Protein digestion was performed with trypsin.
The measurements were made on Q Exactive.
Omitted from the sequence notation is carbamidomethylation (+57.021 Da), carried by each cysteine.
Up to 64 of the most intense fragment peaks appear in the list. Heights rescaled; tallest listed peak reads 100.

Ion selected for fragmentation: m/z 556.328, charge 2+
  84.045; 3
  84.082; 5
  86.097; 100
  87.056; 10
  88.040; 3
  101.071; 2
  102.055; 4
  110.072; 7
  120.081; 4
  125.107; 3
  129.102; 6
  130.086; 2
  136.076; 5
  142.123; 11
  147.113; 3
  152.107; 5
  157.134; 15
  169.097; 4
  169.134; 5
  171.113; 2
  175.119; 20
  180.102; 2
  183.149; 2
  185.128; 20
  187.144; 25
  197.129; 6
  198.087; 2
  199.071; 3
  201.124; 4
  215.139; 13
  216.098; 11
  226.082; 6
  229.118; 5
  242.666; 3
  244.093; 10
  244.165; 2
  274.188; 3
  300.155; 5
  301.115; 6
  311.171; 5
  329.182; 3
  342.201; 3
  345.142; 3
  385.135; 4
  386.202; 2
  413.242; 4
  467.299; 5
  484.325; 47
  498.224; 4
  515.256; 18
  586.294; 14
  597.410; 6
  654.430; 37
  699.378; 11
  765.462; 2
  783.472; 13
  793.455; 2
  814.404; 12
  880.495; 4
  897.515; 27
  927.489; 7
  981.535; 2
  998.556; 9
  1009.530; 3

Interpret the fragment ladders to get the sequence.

Precursor m/z 556.328 at 2+ works out to 1110.641 Da neutral mass.

y fragments, read from the C-terminus, starting with one water and one proton (19.018):
y1 175.119: +156.101 = R
y2 274.188: +99.069 = V
y4 484.325: +210.137 = perhaps L/I + P (order unknown)
y5 597.410: +113.085 = L/I
y6 654.430: +57.020 = G
y7 783.472: +129.042 = E
y8 897.515: +114.043 = N
y9 998.556: +101.041 = T
MH+ exceeds the last y ion by 113.09, corresponding to L/I

b series read N-terminus first; origin at a proton (1.007):
b2 215.139: +214.132 = perhaps L/I + T (order unknown)
b3 329.182: +114.043 = N

What the steps support is LTNEGL{210.137}VR; they leave the rest open. Each L may be isoleucine.

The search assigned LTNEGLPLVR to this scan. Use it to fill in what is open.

PL weighs 210.137, for the gap of 210.137.
Peptide mass: 1110.640 Da (calculated).

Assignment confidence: 99%
Explained peaks: 84.045: E-H2O immonium, 86.097: L/I immonium, 87.056: N immonium, 102.055: E immonium, 171.113: internal GL, 175.119: y1, 187.144: a2, 197.129: b2-H2O, 198.087: internal TN-H2O, 215.139: b2, 216.098: internal TN, 226.082: internal NE-H2O, 244.093: internal NE, 274.188: y2, 300.155: internal EGL, 301.115: internal NEG, 311.171: b3-H2O, 329.182: b3, 345.142: internal TNE, 467.299: y4-NH3, 484.325: y4, 498.224: b5-NH3, 597.410: y5, 654.430: y6, 765.462: y7-H2O, 783.472: y7, 880.495: y8-NH3, 897.515: y8, 981.535: y9-NH3, 998.556: y9